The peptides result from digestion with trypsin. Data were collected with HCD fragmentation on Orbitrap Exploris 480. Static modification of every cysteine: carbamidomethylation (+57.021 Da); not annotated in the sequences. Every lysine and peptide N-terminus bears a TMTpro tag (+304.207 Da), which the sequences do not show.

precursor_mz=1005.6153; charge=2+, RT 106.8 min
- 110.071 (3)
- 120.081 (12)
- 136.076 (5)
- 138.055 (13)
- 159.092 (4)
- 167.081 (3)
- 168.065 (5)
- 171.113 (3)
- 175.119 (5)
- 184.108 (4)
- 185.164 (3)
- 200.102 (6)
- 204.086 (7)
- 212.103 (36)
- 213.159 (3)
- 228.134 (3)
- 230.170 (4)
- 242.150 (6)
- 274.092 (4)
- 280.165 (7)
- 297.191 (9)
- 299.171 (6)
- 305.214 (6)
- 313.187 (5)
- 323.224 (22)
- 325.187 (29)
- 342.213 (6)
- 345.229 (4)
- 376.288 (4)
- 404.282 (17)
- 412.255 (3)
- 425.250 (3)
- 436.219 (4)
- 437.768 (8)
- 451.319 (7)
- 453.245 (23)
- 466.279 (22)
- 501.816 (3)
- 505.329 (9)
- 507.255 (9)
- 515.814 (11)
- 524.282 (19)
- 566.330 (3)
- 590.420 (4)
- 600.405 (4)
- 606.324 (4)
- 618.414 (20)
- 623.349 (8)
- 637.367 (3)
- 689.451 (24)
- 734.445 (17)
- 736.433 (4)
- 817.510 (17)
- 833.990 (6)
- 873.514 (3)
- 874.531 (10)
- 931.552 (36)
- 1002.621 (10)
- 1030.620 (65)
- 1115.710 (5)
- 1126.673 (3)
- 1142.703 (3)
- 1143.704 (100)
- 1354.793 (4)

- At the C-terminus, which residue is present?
  L/I, that is, leucine or isoleucine.

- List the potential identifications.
  VTIAQGGVLPNIQAVLL, probability 99%

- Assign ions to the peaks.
  404.282  b1+
505.329  b2+
618.414  b3+
689.451  b4+
817.510  b5+
874.531  b6+
931.552  b7+
1030.620  b8+
1143.704  b9+
1354.793  b11+
600.405  b3-H2O+
1126.673  b9-NH3+
376.288  a1+
590.420  a3+
1002.621  a8+
1115.710  a9+
171.113  int(AV)
184.108  int(PN-CO)
185.164  int(VL-CO)
200.102  int(AQ)
212.103  int(PN)
213.159  int(VL)
228.134  int(NI)
242.150  int(IQ)
299.171  int(QAV)
313.187  int(IAQ)
325.187  int(LPN)
412.255  int(IQAV)
453.245  int(PNIQ)
524.282  int(PNIQA)
623.349  int(PNIQAV)
305.214  tag ion

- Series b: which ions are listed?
  b1, b2, b3, b4, b5, b6, b7, b8, b9 and b11.

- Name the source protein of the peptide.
  Histone H2A type 1-A (H2AC1, Q96QV6), residues 101 to 117; the same sequence is also encoded elsewhere (other genes: 12).

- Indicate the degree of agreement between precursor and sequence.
  From the calculated m/z, 1005.6178, an error of -2.4 ppm follows.

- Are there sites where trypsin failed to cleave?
  None were missed.